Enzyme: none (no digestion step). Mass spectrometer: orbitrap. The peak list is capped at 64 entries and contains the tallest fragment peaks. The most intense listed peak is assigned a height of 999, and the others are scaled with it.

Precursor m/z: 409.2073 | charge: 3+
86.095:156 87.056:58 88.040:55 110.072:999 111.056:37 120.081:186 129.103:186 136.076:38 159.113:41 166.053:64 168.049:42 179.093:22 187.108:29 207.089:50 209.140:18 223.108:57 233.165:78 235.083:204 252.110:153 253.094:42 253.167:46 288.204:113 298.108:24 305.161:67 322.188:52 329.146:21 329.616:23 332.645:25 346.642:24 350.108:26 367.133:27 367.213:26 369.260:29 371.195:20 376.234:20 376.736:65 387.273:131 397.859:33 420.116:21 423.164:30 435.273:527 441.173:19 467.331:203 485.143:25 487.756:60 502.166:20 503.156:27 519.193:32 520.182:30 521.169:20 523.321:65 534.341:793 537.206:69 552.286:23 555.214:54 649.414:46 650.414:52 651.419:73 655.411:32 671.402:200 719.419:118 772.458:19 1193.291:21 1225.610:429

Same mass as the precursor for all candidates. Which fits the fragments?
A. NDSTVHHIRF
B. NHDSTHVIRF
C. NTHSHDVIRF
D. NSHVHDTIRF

B
Series b and y, matched ions: 2 for A, 10 for B, 4 for C and 2 for D.

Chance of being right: 0.99
Ion assignments:
| m/z | ion |
|---|---|
| 322.188 | y(2) |
| 435.273 | y(3) |
| 534.341 | y(4) |
| 671.402 | y(5) |
| 772.458 | y(6) |
| 487.756 | y(8)^2+ |
| 371.195 | y(9)^3+ |
| 252.110 | b(2) |
| 367.133 | b(3) |
| 555.214 | b(5) |
| 346.642 | b(6)^2+ |
| 305.161 | y(2)-NH3 |
| 235.083 | b(2)-NH3 |
| 350.108 | b(3)-NH3 |
| 537.206 | b(5)-H2O |
| 87.056 | a(1) |
| 1225.610 | prec |
| 253.094 | internal-HD |
| 369.260 | internal-VIR |
| 441.173 | internal-HDST |
| 86.095 | imm(L/I) |
| 88.040 | imm(D) |
| 110.072 | imm(H) |
| 120.081 | imm(F) |